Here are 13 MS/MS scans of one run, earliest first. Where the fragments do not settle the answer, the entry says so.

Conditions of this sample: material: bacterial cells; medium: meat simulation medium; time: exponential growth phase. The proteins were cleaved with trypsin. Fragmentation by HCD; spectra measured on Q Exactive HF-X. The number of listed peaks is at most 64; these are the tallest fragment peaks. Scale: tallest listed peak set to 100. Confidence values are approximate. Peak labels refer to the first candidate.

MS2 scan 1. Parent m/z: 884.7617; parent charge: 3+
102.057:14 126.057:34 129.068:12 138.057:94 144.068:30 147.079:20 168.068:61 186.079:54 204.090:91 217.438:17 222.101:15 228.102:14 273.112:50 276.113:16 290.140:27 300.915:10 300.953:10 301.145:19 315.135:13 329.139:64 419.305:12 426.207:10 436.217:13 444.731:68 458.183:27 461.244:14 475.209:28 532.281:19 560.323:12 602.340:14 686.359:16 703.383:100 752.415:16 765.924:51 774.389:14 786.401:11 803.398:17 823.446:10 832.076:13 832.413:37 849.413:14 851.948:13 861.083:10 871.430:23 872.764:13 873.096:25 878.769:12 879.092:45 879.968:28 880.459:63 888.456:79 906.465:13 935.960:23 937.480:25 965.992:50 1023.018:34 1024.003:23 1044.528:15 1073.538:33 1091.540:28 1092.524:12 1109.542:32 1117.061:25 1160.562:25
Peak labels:
752.415,y7+
602.340,y11++
765.924,y15++
851.948,y17++ +GN(deam)
880.459,y18++ +G
937.480,y19++ +N
965.992,y20++ +G
1023.018,y21++ +N
1073.538,y22++ +T
1117.061,y23++ +S
1160.562,y24++ +S
832.076,y26+++ +SS
861.083,y27+++ +S
228.102,b3-H2O+
315.135,b4-H2O+
878.769,precursor-H2O+++
879.092,precursor-NH3+++
102.057,imm(E)
832.413,y26+++ iso1
Candidate sequences: {"ASSSSSTNGNGGN(deam)GGGRPPKEPATNPPR": 0.90}
Modified residues: deamidation on N13
Chemical formula: C105H170N38O43
Calculated monoisotopic mass: 2651.2284 Da

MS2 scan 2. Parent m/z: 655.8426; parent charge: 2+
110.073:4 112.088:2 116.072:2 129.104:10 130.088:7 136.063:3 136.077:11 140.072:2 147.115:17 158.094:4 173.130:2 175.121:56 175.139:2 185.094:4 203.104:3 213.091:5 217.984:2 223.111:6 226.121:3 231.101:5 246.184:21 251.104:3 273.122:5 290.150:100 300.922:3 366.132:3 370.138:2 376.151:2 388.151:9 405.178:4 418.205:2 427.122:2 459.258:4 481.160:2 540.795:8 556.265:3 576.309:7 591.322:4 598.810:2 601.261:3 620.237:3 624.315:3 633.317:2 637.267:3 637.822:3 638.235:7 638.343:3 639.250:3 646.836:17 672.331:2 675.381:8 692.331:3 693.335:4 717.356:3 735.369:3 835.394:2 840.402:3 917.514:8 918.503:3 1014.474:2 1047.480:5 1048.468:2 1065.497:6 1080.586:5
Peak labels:
147.115,y1+ +K
246.184,y2+ +V
576.309,y5+ +TND
675.381,y6+ +V
917.514,y8+ +GK(cam)
459.258,y8++
1080.586,y9+ +Y
540.795,y9++
591.322,y10++ +T
231.101,b2+ +ET
735.369,b6+
1065.497,b9+ +TND
129.104,y1-H2O+
130.088,y1-NH3+
213.091,b2-H2O+
376.151,b3-H2O+
717.356,b6-H2O+
1047.480,b9-H2O+
1048.468,b9-NH3+
203.104,a2+
646.836,precursor-H2O++
136.077,imm(Y)
Candidate sequences: {"ETYGK(cam)VTNDVK": 0.75}

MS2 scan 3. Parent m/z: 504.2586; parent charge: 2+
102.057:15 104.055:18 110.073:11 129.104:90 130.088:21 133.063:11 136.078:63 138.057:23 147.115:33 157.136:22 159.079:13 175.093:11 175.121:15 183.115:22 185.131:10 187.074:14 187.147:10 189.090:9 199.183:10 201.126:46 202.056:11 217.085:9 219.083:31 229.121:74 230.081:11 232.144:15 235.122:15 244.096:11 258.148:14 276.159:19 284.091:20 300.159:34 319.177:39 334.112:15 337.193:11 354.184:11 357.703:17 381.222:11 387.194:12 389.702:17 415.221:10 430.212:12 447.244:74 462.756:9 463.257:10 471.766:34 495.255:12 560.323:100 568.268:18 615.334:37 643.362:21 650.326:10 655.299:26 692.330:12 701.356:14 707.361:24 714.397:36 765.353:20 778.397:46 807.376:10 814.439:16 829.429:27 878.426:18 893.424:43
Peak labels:
175.121,y1+ +R
232.144,y2+ +G
319.177,y3+ +S
560.323,y5+ +IQ
707.361,y6+ +M(ox)
354.184,y6++
778.397,y7+ +A
389.702,y7++
893.424,y8+ +D
229.121,b2+ +LD
300.159,b3+ +A
430.212,y4-NH3+
643.362,y6-CH4SO+
714.397,y7-CH4SO+
357.703,y7-CH4SO++
829.429,y8-CH4SO+
201.126,a2+
334.112,int DAM(ox)
104.055,imm(M)
Candidate sequences: {"LDAM(ox)IQSGR as its M+1 isotope": 0.99}
Modified residues: oxidation on M4
Chemical formula: C40H71N13O15S
Calculated monoisotopic mass: 1005.4913 Da

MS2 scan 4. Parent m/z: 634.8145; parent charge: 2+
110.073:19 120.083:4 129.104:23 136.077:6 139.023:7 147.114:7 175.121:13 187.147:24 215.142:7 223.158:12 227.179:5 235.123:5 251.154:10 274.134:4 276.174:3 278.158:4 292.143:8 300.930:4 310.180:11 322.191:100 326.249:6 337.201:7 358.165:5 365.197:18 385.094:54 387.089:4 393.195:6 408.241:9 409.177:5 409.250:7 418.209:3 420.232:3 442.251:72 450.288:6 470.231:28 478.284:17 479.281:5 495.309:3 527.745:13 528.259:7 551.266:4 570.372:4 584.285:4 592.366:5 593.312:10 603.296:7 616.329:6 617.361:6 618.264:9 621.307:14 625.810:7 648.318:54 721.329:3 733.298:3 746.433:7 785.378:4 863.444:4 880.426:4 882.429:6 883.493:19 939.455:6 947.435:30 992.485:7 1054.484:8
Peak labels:
175.121,y1+ +R
322.191,y2+ +F
551.266,y5+ +GGD
648.318,y6+ +P
785.378,y7+ +H
393.195,y7++
882.429,y8+ +P
939.455,y9+ +G
470.231,y9++
1054.484,y10+ +D
527.745,y10++
584.285,y11++ +L
215.142,b2+ +TL
621.307,b6+
947.435,b10+
603.296,b6-H2O+
187.147,a2+
593.312,a6+
625.810,precursor-H2O++
235.123,int PH
292.143,int GPH
110.073,imm(H)
120.083,imm(F)
Candidate sequences: {"TLDGPHPGGDFR": 0.99}
Modified residues: none
Chemical formula: C55H81N17O18
Calculated monoisotopic mass: 1267.5945 Da
Specificity: one end was not made by the enzyme

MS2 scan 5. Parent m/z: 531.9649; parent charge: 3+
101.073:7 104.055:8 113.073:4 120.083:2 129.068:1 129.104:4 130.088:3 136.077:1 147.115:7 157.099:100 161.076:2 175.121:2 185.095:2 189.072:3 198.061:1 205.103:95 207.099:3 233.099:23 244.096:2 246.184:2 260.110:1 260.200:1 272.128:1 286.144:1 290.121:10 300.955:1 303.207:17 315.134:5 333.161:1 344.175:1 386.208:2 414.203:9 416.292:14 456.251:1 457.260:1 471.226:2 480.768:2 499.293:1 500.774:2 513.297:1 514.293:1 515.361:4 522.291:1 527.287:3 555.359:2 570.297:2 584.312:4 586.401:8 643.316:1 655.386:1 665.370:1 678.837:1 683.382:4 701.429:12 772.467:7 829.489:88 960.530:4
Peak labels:
147.115,y1+ +K
555.359,b5+
130.088,y1-NH3+
136.077,imm(Y)
Candidate sequences: {"KAIEILSNEGYVEK as its M+1 isotope": 0.30, "VTNLTISDYGNIGVK": 0.05}

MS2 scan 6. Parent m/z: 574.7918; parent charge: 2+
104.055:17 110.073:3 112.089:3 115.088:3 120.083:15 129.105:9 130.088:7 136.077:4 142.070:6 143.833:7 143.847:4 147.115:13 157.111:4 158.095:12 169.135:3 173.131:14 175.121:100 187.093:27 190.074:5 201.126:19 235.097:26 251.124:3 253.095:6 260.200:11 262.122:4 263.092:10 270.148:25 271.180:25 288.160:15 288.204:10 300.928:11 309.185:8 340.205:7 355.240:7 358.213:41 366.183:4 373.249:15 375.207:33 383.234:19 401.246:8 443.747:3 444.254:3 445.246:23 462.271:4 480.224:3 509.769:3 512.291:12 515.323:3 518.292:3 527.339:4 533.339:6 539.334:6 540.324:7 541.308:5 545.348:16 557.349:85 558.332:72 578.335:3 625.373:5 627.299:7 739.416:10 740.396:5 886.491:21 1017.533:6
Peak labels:
147.115,y1+ +K
260.200,y2+ +L
512.291,y4+ +HD
625.373,y5+ +I
739.416,y6+ +N
886.491,y7+ +F
443.747,y7++
1017.533,y8+ +M
263.092,b2+ +MM
129.105,y1-H2O+
130.088,y1-NH3+
235.097,a2+
104.055,imm(M)
110.073,imm(H)
120.083,imm(F)
Candidate sequences: {"MMFNIHDLK": 0.98}
Modified residues: none
Chemical formula: C51H81N13O13S2
Calculated monoisotopic mass: 1147.5518 Da
Specificity: one end was not made by the enzyme

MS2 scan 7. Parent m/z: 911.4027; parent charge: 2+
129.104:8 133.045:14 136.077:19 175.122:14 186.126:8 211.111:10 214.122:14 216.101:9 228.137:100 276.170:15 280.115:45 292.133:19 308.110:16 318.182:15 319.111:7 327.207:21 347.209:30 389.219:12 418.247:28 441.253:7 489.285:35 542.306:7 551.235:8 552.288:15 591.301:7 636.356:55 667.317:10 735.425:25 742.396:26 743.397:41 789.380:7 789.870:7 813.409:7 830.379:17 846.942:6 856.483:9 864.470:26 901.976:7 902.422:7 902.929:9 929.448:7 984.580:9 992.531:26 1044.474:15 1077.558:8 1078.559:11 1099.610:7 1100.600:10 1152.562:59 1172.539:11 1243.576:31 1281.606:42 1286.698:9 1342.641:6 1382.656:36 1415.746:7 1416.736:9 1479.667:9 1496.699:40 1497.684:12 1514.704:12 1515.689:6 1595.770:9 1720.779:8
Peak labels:
318.182,y4+
389.219,y5+ +A
552.288,y6+ +Y
667.317,y7+ +D
830.379,y8+ +Y
929.448,y9+ +V
1044.474,y10+ +D
1172.539,y11+ +Q
1243.576,y12+ +A
1342.641,y13+ +V
1514.704,y15+ +N(deam)G
308.110,b2+ +C(cam)F
129.104,y1-H2O+
186.126,y2-H2O+
133.045,a1+
280.115,a2+
228.137,int GVA
292.133,int YAG
136.077,imm(Y)
Candidate sequences: {"C(cam)FN(deam)GVAQDVYDYAGGGK": 0.98}
Modified residues: carbamidomethylation on C1 and deamidation on N3
Chemical formula: C79H112N20O28S
Calculated monoisotopic mass: 1820.7676 Da

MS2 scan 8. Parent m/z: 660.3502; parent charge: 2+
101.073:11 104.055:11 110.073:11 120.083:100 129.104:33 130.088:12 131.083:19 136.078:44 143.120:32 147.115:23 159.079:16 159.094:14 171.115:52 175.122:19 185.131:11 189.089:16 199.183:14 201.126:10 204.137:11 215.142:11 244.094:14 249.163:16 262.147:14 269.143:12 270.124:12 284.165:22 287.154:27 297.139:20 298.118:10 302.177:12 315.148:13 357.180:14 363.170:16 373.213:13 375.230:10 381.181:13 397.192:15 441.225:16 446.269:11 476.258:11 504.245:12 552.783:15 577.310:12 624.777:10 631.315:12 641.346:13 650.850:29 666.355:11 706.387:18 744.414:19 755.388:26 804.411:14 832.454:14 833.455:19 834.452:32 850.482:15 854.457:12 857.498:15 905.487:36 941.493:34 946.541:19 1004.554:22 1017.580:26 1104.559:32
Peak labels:
147.115,y1+ +K
262.147,y2+ +D
375.230,y3+ +L
446.269,y4+ +A
577.310,y5+ +M
834.452,y8+ +GTV
905.487,y9+ +A
1004.554,y10+ +V
315.148,b2+ +QW
129.104,y1-H2O+
130.088,y1-NH3+
297.139,b2-H2O+
298.118,b2-NH3+
397.192,b3-NH3+
101.073,a1+
287.154,a2+
650.850,precursor-H2O++
104.055,imm(M)
159.094,imm(W)
Candidate sequences: {"QWVAGTVMALDK as its M+1 isotope": 0.90}
Modified residues: none
Chemical formula: C59H95N15O17S
Calculated monoisotopic mass: 1317.6751 Da

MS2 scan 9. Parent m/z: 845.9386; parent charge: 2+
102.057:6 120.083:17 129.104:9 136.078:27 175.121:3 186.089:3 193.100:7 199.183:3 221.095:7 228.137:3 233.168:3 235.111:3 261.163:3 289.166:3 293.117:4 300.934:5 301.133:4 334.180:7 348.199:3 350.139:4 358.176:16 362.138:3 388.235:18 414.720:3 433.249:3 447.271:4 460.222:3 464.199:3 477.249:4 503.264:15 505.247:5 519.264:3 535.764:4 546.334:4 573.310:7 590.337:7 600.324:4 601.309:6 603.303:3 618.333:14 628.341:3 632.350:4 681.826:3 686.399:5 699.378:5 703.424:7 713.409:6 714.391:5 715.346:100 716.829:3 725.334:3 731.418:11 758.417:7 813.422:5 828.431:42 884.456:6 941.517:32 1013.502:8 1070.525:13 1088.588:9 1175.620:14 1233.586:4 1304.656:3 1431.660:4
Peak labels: no assignments
Candidate sequences: no confident match

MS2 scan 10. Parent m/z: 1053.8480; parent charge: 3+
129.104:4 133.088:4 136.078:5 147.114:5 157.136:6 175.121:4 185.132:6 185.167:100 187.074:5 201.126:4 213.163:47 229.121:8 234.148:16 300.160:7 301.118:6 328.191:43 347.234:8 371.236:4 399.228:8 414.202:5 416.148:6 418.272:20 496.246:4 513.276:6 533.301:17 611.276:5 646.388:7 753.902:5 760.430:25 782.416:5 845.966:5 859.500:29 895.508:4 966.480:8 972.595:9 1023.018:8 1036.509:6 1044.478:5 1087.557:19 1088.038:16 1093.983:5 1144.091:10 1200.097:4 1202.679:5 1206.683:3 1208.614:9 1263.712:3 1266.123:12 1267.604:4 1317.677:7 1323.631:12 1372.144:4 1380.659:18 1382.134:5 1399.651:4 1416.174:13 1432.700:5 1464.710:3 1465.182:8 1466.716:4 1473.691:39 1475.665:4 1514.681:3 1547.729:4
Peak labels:
147.114,y1+ +K
234.148,y2+ +S
347.234,y3+ +L
418.272,y4+ +A
533.301,y5+ +D
646.388,y6+ +I
760.430,y7+ +N
859.500,y8+ +V
1317.677,y12+
1432.700,y13+ +D
1547.729,y14+ +D
966.480,y17++ +RDL
1023.018,y18++ +L
1144.091,y20++ +IE
1208.614,y21++ +E
1266.123,y22++ +D
1323.631,y23++ +D
1380.659,y24++ +N
1416.174,y25++ +A
1473.691,y26++ +D
213.163,b2+ +VL
328.191,b3+ +D
399.228,b4+ +A
513.276,b5+ +N
1093.983,b19++
129.104,y1-H2O+
201.126,y4-NH3++
1200.097,y21-NH3++
1372.144,y24-NH3++
1465.182,y26-NH3++
496.246,b5-NH3+
611.276,b6-NH3+
185.167,a2+
371.236,a4+
157.136,int AL-CO
185.132,int AL
187.074,int DA
229.121,int LD
300.160,int LDA
301.118,int DAN
414.202,int LDAN
416.148,int DAND
Candidate sequences: {"VLDANDDEIELRDLDDDDDIVNIDALSK as its M+1 isotope": 0.99}
Modified residues: none
Chemical formula: C131H212N34O56
Calculated monoisotopic mass: 3157.4786 Da

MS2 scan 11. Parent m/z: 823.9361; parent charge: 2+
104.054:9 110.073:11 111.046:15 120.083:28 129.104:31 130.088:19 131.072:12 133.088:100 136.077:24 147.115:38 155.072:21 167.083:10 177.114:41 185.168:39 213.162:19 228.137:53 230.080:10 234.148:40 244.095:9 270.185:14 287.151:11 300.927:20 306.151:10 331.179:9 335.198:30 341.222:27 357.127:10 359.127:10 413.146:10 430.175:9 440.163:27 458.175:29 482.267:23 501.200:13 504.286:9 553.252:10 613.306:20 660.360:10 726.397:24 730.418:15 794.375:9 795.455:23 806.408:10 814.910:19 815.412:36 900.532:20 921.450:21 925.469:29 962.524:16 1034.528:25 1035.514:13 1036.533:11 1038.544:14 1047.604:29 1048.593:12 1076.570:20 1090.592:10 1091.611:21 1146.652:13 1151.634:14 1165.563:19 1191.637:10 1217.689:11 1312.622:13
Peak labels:
147.115,y1+ +K
730.418,y8+
900.532,y10+ +GI
1047.604,y11+ +F
1146.652,y12+ +V
1217.689,y13+ +A
230.080,b2+ +N(deam)N
359.127,b3+ +E
501.200,b5+ +AA
129.104,y1-H2O+
130.088,y1-NH3+
1312.622,b14-H2O+
814.910,precursor-H2O++
815.412,precursor-NH3++
228.137,int GIG
341.222,int IGGL
120.083,imm(F)
Candidate sequences: {"N(deam)NEAAVFGIGGLGEIGK": 0.60, "NN(deam)EAAVFGIGGLGEIGK": 0.40}

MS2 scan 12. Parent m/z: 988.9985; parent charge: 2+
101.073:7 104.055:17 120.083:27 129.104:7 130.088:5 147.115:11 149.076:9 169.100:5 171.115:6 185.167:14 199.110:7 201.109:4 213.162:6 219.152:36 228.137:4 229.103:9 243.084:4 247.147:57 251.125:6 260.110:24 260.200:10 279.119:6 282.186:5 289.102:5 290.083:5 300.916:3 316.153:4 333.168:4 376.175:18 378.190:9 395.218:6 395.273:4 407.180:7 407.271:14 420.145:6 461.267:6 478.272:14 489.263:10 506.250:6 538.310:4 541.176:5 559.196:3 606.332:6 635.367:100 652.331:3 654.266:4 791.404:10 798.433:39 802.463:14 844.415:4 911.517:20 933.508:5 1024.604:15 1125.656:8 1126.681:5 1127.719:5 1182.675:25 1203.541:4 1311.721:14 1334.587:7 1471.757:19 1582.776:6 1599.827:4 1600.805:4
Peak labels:
147.115,y1+ +K
260.200,y2+ +I
407.271,y3+ +F
538.310,y4+ +M
635.367,y5+ +P
798.433,y6+ +Y
911.517,y7+ +L
1024.604,y8+ +L
1125.656,y9+ +T
1182.675,y10+ +G
1311.721,y11+ +E
1471.757,y12+ +C(cam)
1599.827,y13+ +Q
247.147,b2+ +VF
378.190,b3+ +M
506.250,b4+ +Q
129.104,y1-H2O+
130.088,y1-NH3+
1582.776,y13-NH3+
791.404,y13-H2O++
219.152,a2+
201.109,int PM-CO
229.103,int PM
251.125,int FM-CO
260.110,int MQ
279.119,int FM
289.102,int QC(cam)
290.083,int C(cam)E
376.175,int PMF
407.180,int FMQ
420.145,int MQC(cam)
489.263,int PMFI
101.073,imm(Q)
104.055,imm(M)
120.083,imm(F)
Candidate sequences: {"VFMQC(cam)EGTLLYPMFIK": 0.99}
Modified residues: carbamidomethylation on C5
Chemical formula: C92H141N19O23S3
Calculated monoisotopic mass: 1975.9610 Da

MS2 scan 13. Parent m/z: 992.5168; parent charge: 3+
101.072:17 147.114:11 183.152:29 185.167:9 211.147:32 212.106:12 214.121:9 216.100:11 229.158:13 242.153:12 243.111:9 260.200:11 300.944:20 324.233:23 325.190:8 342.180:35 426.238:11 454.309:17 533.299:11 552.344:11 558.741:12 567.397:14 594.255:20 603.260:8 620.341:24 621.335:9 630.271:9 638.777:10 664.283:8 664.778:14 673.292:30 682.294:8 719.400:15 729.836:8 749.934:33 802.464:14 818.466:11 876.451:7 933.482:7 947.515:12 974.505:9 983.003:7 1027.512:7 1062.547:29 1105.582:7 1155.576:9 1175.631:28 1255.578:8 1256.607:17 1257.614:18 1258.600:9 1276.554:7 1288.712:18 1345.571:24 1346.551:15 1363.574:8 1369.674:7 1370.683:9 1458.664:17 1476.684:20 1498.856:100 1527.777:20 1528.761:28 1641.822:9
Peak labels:
147.114,y1+ +K
260.200,y2+ +L
533.299,y5+ +SGE
620.341,y6+ +S
719.400,y7+ +V
818.466,y8+ +V
947.515,y9+ +E
1062.547,y10+ +D
1175.631,y11+ +L
1288.712,y12+ +L
1498.856,y14+ +PI
749.934,y14++
216.100,b2+ +TN
603.260,b11++
1276.554,b12+ +A
638.777,b12++
1363.574,b13+ +S
682.294,b13++
1476.684,b14+ +I
594.255,b5-H2O+
558.741,b10-H2O++
630.271,b12-NH3++
1345.571,b13-H2O+
1346.551,b13-NH3+
673.292,b13-H2O++
1458.664,b14-H2O+
729.836,b14-H2O++
1256.607,b24-NH3++
183.152,int IP-CO
211.147,int IP
324.233,int IPI
552.344,int PILLD
101.072,imm(Q)
Candidate sequences: {"TNMQHYGNTSAASIPILLDEVVSSGELK as its M+1 isotope": 0.99}
Modified residues: none
Chemical formula: C128H208N34O45S
Calculated monoisotopic mass: 2973.4754 Da